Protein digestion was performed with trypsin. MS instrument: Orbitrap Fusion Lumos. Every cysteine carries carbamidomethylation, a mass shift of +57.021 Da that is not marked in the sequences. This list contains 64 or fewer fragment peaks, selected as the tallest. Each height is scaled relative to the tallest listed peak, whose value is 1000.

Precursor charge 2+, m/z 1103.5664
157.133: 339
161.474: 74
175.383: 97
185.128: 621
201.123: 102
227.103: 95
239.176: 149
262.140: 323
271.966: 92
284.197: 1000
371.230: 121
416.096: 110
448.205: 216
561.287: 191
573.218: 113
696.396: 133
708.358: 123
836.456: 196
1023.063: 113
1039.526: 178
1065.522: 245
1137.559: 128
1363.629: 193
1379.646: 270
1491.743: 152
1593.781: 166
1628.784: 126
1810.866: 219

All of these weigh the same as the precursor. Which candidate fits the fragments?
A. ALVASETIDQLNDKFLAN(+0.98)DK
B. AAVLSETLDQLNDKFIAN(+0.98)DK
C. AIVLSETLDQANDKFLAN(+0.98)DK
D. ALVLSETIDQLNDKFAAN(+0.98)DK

Best fit: C

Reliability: 98%
Peak annotations: 157.133 a2, 185.128 b2, 201.123 internal LS, 262.140 y2, 284.197 b3, 448.205 y4, 561.287 y5, 696.396 b7-H2O, 708.358 y6, 836.456 y7, 1065.522 y9, 1379.646 y12, 1593.781 y14